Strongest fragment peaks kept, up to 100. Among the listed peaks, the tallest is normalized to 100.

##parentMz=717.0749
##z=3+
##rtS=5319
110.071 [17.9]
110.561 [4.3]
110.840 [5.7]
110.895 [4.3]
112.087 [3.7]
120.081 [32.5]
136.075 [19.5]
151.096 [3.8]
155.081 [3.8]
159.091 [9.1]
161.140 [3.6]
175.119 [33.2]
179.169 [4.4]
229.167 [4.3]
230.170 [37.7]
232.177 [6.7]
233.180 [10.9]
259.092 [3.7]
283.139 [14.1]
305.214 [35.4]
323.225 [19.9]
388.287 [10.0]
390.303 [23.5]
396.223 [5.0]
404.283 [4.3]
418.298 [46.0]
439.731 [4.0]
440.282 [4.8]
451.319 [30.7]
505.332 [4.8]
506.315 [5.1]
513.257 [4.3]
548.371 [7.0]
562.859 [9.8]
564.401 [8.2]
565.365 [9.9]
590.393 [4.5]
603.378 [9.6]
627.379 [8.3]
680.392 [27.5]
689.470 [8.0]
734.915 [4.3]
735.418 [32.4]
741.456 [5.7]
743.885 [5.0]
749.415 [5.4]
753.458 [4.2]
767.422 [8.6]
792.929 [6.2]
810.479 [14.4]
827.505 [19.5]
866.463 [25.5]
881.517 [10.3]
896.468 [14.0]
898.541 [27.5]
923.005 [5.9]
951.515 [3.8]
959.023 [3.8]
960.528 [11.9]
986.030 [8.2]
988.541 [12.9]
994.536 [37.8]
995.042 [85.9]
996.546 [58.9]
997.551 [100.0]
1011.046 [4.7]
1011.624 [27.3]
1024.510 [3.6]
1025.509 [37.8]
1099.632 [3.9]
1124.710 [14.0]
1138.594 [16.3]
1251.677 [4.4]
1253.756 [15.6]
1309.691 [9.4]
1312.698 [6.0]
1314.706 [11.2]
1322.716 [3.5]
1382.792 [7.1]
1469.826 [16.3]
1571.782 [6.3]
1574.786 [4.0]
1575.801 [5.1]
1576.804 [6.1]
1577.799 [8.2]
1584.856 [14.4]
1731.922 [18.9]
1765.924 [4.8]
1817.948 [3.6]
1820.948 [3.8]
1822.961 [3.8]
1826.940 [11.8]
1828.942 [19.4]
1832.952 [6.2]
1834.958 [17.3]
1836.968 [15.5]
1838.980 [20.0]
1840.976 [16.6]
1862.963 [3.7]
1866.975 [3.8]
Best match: (tmtpro)-IFDSEEILAGYK(tmtpro)R [99%]
Molecular formula: C86[13C]14H159N19[15N]4O28
Calculated mass: 2148.2076 Da
Mass error: -2.2 ppm
Bond coverage: 10 of 12
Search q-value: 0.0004
From protein: Asparagine--tRNA ligase, cytoplasmic (NARS1, O43776)
Protein's organism: Homo sapiens
Observed mass: 2148.203 Da
Annotated peaks: [(418.298, "b1"), (1025.509, "b6"), (305.214, "whole tag"), (175.119, "y1"), (120.081, "imm(F)"), (735.418, "y10^2"), (898.541, "y5"), (680.392, "b3"), (1011.624, "y6"), (866.463, "y12^2"), (390.303, "a1"), (827.505, "y4"), (136.075, "imm(Y)"), (1731.922, "y12"), (1469.826, "y10"), (1138.594, "b7"), (1253.756, "y8"), (810.479, "y4-NH3"), (1584.856, "y11"), (896.468, "b5"), (1124.710, "y7"), (881.517, "y5-NH3"), (565.365, "b2"), (562.859, "y7^2"), (767.422, "b4"), (627.379, "y8^2"), (1382.792, "y9"), (792.929, "y11^2"), (749.415, "b4-H2O"), (506.315, "y6^2"), (590.393, "y2-NH3"), (1251.677, "b8"), (753.458, "y3-NH3"), (112.087, "imm(R-NH3)"), (259.092, "internal-EE"), (1322.716, "b9")]

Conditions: The sample was obtained from Homo sapiens. Enzyme: trypsin. MS2 spectra: HCD, acquired on Orbitrap Exploris 480.